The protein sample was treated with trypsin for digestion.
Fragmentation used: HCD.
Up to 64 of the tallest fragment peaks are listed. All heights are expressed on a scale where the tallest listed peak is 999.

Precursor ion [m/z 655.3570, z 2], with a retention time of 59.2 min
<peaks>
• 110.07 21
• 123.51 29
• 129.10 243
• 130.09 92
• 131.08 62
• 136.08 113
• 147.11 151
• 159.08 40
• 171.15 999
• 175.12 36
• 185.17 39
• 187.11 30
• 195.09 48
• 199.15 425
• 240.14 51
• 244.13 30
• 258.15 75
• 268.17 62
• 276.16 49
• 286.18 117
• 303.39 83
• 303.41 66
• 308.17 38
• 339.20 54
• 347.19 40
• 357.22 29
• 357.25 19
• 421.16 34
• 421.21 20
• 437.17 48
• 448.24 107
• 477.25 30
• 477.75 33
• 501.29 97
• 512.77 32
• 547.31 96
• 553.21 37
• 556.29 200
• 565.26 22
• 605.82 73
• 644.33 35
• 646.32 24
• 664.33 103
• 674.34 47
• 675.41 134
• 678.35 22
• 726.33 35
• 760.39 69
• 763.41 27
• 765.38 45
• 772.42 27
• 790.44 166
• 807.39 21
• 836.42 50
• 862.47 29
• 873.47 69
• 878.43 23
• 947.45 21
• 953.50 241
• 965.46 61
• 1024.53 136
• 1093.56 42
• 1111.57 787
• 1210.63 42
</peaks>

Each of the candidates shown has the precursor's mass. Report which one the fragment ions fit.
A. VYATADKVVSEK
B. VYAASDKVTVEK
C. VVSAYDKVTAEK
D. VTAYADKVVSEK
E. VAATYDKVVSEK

Option C.

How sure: 99%
Fragment matches: a(2) = 171.15, y(10) = 1111.57, b(2) = 199.15, y(1)-18 = 129.10, y(8) = 953.50, y(10)^2 = 556.29, y(7) = 790.44, y(1) = 147.11, y(9) = 1024.53, y(6) = 675.41, b(3) = 286.18, imm(Y) = 136.08, y(4) = 448.24, y(5) = 547.31, y(1)-17 = 130.09, y(2)-18 = 258.15, y(11)^2 = 605.82, internal SA-28 = 131.08, b(3)-18 = 268.17, b(4)-18 = 339.20, y(2) = 276.16, internal SAYD = 437.17, y(11) = 1210.63, y(10)-18 = 1093.56, internal SA = 159.08, y(3) = 347.19, y(8)^2 M+1 = 477.75, y(9)^2 = 512.77, internal DK = 244.13, y(8)^2 = 477.25, internal VS = 187.11, b(8) = 862.47, b(4) = 357.22, b(7) = 763.41, y(7)-18 = 772.42, internal VSAY = 421.21